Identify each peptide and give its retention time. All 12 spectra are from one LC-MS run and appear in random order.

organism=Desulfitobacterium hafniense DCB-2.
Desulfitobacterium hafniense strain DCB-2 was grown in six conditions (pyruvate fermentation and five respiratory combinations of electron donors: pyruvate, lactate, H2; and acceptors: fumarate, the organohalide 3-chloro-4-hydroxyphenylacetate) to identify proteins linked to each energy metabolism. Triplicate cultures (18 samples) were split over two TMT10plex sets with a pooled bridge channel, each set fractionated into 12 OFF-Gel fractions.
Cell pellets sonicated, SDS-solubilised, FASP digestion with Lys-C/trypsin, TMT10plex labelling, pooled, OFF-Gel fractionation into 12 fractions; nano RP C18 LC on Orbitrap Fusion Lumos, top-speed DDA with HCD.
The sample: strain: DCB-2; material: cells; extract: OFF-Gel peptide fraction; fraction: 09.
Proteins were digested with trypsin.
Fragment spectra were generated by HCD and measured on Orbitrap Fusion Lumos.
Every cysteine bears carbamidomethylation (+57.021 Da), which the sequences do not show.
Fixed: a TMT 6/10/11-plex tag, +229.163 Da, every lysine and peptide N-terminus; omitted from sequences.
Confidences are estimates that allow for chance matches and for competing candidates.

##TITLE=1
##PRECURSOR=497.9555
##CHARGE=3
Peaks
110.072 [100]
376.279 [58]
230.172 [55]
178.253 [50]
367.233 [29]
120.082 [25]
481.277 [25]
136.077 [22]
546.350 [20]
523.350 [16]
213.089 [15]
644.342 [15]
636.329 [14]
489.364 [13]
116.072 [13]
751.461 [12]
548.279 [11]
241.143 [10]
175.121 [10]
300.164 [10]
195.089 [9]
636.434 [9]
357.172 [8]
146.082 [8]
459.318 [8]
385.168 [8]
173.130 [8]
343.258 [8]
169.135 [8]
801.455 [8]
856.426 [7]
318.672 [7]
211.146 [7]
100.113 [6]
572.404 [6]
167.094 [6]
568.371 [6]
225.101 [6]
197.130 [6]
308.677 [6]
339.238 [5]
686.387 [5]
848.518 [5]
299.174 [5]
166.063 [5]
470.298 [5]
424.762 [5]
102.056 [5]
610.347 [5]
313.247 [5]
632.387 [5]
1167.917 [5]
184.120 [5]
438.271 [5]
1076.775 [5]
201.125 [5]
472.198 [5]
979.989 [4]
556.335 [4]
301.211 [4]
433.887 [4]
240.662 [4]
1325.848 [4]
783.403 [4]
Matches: {"HNYPDLFK": "99%"}
Marked peaks: 376.279: y1, 523.350: y2, 636.434: y3, 751.461: y4, 848.518: y5, 424.762: y5 2+, 367.233: b1, 184.120: b1 2+, 481.277: b2, 241.143: b2 2+, 644.342: b3, 856.426: b5, 339.238: a1, 213.089: internal-PD, 110.072: imm. H, 120.082: imm. F, 136.077: imm. Y, 230.172: cleaved tag
RT (min): 78.5

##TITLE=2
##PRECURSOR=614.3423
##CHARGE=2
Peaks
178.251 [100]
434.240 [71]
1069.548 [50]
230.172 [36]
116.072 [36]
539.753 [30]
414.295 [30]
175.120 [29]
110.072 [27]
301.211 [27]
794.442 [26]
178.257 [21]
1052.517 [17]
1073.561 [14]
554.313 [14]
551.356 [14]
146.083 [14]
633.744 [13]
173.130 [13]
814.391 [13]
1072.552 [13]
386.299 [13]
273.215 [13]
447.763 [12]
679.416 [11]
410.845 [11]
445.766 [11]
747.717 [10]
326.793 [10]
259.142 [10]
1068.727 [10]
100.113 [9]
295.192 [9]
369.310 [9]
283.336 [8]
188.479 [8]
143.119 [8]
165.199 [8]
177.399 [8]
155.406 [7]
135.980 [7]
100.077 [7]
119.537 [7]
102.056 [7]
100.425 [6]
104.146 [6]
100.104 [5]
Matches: {"ALHQDGTTR": "99%"}
Marked peaks: 175.120: y1, 434.240: y4, 814.391: y7, 301.211: b1, 414.295: b2, 551.356: b3, 679.416: b4, 794.442: b5, 259.142: y2-NH3, 273.215: a1, 386.299: a2, 110.072: imm. H, 230.172: cleaved tag
RT (min): 38.6

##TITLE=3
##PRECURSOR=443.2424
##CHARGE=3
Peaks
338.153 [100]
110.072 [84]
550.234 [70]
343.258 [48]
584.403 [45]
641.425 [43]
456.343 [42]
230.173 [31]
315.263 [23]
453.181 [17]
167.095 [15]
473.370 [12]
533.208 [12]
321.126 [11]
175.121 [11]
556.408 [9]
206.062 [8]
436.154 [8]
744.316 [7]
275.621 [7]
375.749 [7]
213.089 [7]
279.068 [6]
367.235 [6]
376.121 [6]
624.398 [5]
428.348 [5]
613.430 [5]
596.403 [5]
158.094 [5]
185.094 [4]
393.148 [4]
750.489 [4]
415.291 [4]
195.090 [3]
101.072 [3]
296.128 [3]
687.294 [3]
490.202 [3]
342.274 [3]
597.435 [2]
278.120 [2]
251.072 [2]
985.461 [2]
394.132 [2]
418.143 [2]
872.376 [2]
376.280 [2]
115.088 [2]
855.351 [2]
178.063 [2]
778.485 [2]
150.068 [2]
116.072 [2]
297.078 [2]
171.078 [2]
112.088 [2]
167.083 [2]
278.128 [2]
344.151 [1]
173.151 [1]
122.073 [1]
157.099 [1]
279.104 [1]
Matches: {"ILQGHPDM[Dioxidation]R": "90%"}
Marked peaks: 175.121: y1, 338.153: y2, 453.181: y3, 550.234: y4, 275.621: y4 2+, 687.294: y5, 344.151: y5 2+, 744.316: y6, 872.376: y7, 985.461: y8, 343.258: b1, 456.343: b2, 584.403: b3, 641.425: b4, 778.485: b5, 158.094: y1-NH3, 321.126: y2-NH3, 436.154: y3-NH3, 533.208: y4-NH3, 855.351: y7-NH3, 624.398: b4-NH3, 315.263: a1, 428.348: a2, 556.408: a3, 613.430: a4, 750.489: a5, 167.095: internal-GH-CO, 185.094: internal-PD-CO, 195.090: internal-GH, 213.089: internal-PD, 251.072: internal-DM[Dioxidation]-CO, 279.068: internal-DM[Dioxidation], 376.121: internal-PDM[Dioxidation], 101.072: imm. Q, 110.072: imm. H, 112.088: imm. R-NH3, 230.173: cleaved tag
RT (min): 56.7

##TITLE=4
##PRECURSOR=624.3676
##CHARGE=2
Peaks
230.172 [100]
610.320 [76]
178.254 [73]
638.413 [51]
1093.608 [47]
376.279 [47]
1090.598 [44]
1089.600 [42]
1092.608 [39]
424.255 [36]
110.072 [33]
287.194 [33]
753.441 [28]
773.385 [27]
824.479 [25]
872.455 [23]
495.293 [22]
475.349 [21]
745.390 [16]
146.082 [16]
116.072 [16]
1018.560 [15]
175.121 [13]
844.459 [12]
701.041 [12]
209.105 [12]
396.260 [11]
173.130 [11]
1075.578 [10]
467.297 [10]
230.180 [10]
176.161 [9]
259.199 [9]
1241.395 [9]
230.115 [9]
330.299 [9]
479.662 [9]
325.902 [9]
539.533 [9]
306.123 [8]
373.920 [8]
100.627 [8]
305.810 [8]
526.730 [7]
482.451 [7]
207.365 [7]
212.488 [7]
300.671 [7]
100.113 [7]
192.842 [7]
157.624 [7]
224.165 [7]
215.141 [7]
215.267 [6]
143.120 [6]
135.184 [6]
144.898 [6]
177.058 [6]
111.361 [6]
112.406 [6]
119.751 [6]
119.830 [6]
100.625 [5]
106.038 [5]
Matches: {"GHADYVK": "99%"}
Marked peaks: 376.279: y1, 475.349: y2, 638.413: y3, 753.441: y4, 824.479: y5, 287.194: b1, 424.255: b2, 495.293: b3, 610.320: b4, 773.385: b5, 872.455: b6, 259.199: a1, 396.260: a2, 467.297: a3, 745.390: a5, 844.459: a6, 110.072: imm. H, 230.172: cleaved tag
RT (min): 51.1

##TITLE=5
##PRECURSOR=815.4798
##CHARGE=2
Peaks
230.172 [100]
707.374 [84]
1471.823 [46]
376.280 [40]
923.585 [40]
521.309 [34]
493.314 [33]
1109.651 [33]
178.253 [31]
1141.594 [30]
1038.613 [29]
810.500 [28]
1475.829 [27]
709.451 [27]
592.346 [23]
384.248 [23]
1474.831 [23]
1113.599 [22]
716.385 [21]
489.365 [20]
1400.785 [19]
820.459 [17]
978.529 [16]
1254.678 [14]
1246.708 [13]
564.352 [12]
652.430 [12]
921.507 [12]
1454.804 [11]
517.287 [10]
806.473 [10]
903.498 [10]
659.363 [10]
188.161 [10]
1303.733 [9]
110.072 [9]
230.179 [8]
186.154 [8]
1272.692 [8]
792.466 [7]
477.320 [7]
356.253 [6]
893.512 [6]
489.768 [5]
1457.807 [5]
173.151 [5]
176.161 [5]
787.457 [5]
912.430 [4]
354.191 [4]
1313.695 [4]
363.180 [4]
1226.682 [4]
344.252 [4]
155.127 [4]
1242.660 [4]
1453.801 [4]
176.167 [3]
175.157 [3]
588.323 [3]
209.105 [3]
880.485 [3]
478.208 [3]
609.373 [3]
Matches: {"PGHADLTGYLK": "99%"}
Marked peaks: 376.280: y1, 489.365: y2, 652.430: y3, 709.451: y4, 810.500: y5, 923.585: y6, 1038.613: y7, 1109.651: y8, 1246.708: y9, 1303.733: y10, 384.248: b2, 521.309: b3, 592.346: b4, 707.374: b5, 354.191: b5 2+, 820.459: b6, 921.507: b7, 978.529: b8, 489.768: b8 2+, 1141.594: b9, 1254.678: b10, 903.498: b7-H2O, 356.253: a2, 493.314: a3, 564.352: a4, 792.466: a6, 893.512: a7, 1113.599: a9, 1226.682: a10, 806.473: precursor-H2O 2+, 209.105: internal-HA, 110.072: imm. H, 230.172: cleaved tag
RT (min): 78.8

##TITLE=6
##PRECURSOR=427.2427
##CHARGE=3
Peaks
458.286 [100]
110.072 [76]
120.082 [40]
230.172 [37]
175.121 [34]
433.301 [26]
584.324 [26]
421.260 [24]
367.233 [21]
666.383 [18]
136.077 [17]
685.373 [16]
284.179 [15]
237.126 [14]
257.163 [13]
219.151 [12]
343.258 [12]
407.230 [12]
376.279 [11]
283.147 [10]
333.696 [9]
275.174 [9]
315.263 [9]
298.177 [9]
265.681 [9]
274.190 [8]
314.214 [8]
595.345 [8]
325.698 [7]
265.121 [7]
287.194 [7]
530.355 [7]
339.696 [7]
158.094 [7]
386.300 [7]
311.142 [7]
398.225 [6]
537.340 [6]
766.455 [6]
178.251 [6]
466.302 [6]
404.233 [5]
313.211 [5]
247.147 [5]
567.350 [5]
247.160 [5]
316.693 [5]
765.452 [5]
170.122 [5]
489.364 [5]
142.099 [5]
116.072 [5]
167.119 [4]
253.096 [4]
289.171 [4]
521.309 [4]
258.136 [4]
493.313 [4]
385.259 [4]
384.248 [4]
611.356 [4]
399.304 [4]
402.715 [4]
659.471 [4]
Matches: {"IDHTYFVR": "99%"}
Marked peaks: 175.121: y1, 274.190: y2, 421.260: y3, 584.324: y4, 685.373: y5, 343.258: b1, 458.286: b2, 595.345: b3, 298.177: b3 2+, 158.094: y1-NH3, 257.163: y2-NH3, 404.233: y3-NH3, 402.715: y6-H2O 2+, 289.171: b3-H2O 2+, 339.696: b4-H2O 2+, 315.263: a1, 567.350: a3, 219.151: internal-FV-CO, 237.126: internal-TY-CO, 247.147: internal-FV, 253.096: internal-DH, 265.121: internal-TY, 283.147: internal-YF-CO, 311.142: internal-YF, 110.072: imm. H, 120.082: imm. F, 136.077: imm. Y, 230.172: cleaved tag
RT (min): 70.8

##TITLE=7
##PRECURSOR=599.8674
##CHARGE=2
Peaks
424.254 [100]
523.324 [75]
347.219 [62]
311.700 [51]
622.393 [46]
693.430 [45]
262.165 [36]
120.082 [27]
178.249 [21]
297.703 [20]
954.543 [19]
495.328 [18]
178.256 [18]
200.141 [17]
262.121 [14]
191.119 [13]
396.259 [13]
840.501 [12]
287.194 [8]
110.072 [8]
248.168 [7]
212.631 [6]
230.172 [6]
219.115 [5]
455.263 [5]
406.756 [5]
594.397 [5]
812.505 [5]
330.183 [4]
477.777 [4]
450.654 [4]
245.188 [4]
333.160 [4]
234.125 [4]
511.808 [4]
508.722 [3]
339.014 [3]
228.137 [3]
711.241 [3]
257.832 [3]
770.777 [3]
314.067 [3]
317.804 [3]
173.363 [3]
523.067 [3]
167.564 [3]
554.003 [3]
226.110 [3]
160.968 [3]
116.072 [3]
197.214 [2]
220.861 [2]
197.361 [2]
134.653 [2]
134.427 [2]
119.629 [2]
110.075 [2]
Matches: {"GHVVAFNIL": "99%"}
Marked peaks: 245.188: y2, 287.194: b1, 424.254: b2, 523.324: b3, 622.393: b4, 311.700: b4 2+, 693.430: b5, 347.219: b5 2+, 840.501: b6, 954.543: b7, 477.777: b7 2+, 396.259: a2, 495.328: a3, 594.397: a4, 812.505: a6, 191.119: internal-AF-CO, 200.141: internal-NI-CO, 219.115: internal-AF, 228.137: internal-NI, 234.125: internal-FN-CO, 262.121: internal-FN, 333.160: internal-AFN, 110.072: imm. H, 120.082: imm. F, 230.172: cleaved tag
RT (min): 100.1

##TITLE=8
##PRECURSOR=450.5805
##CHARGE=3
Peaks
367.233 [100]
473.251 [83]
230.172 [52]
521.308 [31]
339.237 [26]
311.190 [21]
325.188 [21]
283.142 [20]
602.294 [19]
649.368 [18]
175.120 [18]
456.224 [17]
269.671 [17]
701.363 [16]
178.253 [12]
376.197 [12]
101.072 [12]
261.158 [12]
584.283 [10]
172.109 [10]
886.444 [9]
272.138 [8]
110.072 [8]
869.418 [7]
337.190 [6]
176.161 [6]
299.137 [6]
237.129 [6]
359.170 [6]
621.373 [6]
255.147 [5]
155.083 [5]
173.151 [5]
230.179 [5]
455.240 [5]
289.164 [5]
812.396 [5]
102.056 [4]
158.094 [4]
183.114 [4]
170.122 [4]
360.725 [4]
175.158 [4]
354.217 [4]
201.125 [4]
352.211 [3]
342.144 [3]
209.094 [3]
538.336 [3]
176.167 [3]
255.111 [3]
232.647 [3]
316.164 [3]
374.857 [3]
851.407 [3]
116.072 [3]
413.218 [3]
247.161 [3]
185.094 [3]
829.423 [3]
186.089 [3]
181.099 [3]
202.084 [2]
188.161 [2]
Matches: {"HPGQVEPSNR": "99%"}
Marked peaks: 175.120: y1, 289.164: y2, 376.197: y3, 473.251: y4, 237.129: y4 2+, 602.294: y5, 701.363: y6, 829.423: y7, 886.444: y8, 367.233: b1, 232.647: b2 2+, 521.308: b3, 261.158: b3 2+, 649.368: b4, 325.188: b4 2+, 158.094: y1-NH3, 272.138: y2-NH3, 359.170: y3-NH3, 455.240: y4-H2O, 456.224: y4-NH3, 584.283: y5-H2O, 812.396: y7-NH3, 869.418: y8-NH3, 339.237: a1, 621.373: a4, 155.083: internal-PG, 185.094: internal-PS, 186.089: internal-GQ, 202.084: internal-SN, 283.142: internal-PGQ, 299.137: internal-PSN, 101.072: imm. Q, 102.056: imm. E, 110.072: imm. H, 230.172: cleaved tag
RT (min): 38.4

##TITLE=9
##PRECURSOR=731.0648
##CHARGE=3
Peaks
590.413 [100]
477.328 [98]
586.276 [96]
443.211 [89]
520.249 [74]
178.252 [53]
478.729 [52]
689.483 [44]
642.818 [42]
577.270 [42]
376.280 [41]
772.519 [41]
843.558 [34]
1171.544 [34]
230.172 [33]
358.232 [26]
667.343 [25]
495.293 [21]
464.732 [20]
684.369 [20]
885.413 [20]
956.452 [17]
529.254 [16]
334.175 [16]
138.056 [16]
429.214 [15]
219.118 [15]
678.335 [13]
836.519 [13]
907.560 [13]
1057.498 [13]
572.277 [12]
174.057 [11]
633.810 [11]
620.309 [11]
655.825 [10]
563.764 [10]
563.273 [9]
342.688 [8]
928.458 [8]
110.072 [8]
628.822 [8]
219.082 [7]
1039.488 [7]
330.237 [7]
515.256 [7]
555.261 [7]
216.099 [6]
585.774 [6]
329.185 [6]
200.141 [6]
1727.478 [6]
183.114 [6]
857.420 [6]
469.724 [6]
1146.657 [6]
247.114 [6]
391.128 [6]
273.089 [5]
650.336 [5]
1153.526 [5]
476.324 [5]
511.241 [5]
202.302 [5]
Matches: {"QHGDW[Dioxidation]ATNLAM[Oxidation]VLTK": "90%"}
Marked peaks: 376.280: y1, 477.328: y2, 590.413: y3, 689.483: y4, 836.519: y5, 907.560: y6, 358.232: b1, 495.293: b2, 667.343: b4, 334.175: b4 2+, 885.413: b5, 443.211: b5 2+, 956.452: b6, 478.729: b6 2+, 1057.498: b7, 529.254: b7 2+, 1171.544: b8, 586.276: b8 2+, 642.818: b9 2+, 678.335: b10 2+, 772.519: y5-CH4SO, 843.558: y6-CH4SO, 469.724: b6-H2O 2+, 1039.488: b7-H2O, 520.249: b7-H2O 2+, 1153.526: b8-H2O, 577.270: b8-H2O 2+, 633.810: b9-H2O 2+, 330.237: a1, 857.420: a5, 928.458: a6, 216.099: internal-TN, 219.082: internal-AM[Oxidation], 219.118: internal-M[Oxidation]V-CO, 247.114: internal-M[Oxidation]V, 329.185: internal-TNL, 391.128: internal-GDW[Dioxidation], 110.072: imm. H, 230.172: cleaved tag
RT (min): 92.8

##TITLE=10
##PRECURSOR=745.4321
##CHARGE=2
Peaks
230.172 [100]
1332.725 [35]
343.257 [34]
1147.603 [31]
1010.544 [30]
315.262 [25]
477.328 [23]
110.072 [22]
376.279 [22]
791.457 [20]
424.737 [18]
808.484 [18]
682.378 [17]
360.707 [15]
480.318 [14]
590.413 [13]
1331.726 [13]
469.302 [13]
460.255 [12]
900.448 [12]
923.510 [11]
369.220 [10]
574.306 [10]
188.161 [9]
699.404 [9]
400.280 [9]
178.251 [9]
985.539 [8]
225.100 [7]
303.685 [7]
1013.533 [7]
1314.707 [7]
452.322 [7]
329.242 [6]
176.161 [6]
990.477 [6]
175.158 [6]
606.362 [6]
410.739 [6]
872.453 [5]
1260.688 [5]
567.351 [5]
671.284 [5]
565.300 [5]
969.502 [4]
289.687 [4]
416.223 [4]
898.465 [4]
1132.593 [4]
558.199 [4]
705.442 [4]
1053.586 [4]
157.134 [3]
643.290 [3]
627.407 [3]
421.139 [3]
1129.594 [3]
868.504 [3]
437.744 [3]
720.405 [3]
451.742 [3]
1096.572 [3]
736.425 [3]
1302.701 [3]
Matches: {"IHSDW[Dioxidation]LTK": "90%"}
Marked peaks: 376.279: y1, 477.328: y2, 590.413: y3, 808.484: y4, 923.510: y5, 1010.544: y6, 1147.603: y7, 574.306: y7 2+, 343.257: b1, 480.318: b2, 567.351: b3, 682.378: b4, 900.448: b5, 1013.533: b6, 791.457: y4-NH3, 1129.594: y7-H2O, 565.300: y7-H2O 2+, 1096.572: b7-H2O, 315.262: a1, 452.322: a2, 872.453: a5, 985.539: a6, 736.425: precursor-H2O 2+, 225.100: internal-HS, 421.139: internal-SDW[Dioxidation], 558.199: internal-HSDW[Dioxidation], 110.072: imm. H, 230.172: cleaved tag
RT (min): 73.1

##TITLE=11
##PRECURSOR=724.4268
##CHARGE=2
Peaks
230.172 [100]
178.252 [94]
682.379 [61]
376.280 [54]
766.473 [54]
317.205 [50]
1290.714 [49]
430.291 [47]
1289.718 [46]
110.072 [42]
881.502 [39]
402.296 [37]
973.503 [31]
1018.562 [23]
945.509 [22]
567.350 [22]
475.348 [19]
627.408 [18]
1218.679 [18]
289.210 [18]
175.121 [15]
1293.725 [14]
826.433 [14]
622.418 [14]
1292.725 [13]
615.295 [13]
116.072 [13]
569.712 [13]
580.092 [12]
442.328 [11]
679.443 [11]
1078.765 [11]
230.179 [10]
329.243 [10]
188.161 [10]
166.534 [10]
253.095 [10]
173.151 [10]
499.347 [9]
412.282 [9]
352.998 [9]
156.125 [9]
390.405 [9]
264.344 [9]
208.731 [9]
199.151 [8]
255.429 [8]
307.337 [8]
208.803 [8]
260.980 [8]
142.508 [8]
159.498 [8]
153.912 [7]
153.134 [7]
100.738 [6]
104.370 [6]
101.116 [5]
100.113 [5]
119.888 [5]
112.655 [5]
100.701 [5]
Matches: {"SLHDSGFVK": "99%"}
Marked peaks: 376.280: y1, 475.348: y2, 622.418: y3, 679.443: y4, 766.473: y5, 881.502: y6, 1018.562: y7, 317.205: b1, 430.291: b2, 567.350: b3, 682.379: b4, 826.433: b6, 973.503: b7, 412.282: b2-H2O, 289.210: a1, 402.296: a2, 945.509: a7, 253.095: internal-HD, 110.072: imm. H, 230.172: cleaved tag
RT (min): 68.1

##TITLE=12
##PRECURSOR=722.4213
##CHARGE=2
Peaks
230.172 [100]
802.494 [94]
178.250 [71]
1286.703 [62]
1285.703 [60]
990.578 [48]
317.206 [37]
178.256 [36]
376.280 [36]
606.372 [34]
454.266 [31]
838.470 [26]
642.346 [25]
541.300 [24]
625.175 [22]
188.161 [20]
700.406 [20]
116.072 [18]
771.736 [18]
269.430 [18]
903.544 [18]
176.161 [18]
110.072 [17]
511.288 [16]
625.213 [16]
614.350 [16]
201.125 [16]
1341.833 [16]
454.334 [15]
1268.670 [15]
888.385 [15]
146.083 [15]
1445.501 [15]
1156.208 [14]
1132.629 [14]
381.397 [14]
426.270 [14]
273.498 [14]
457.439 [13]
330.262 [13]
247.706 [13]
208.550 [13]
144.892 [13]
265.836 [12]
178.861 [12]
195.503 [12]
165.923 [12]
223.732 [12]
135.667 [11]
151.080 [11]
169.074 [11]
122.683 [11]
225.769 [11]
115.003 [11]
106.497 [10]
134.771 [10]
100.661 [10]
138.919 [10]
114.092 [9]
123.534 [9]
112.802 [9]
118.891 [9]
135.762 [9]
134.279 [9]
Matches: {"SHSTPVTEK": "99%"}
Marked peaks: 376.280: y1, 606.372: y3, 802.494: y5, 903.544: y6, 990.578: y7, 317.206: b1, 454.266: b2, 541.300: b3, 642.346: b4, 838.470: b6, 426.270: a2, 614.350: a4, 110.072: imm. H, 230.172: cleaved tag
RT (min): 48.0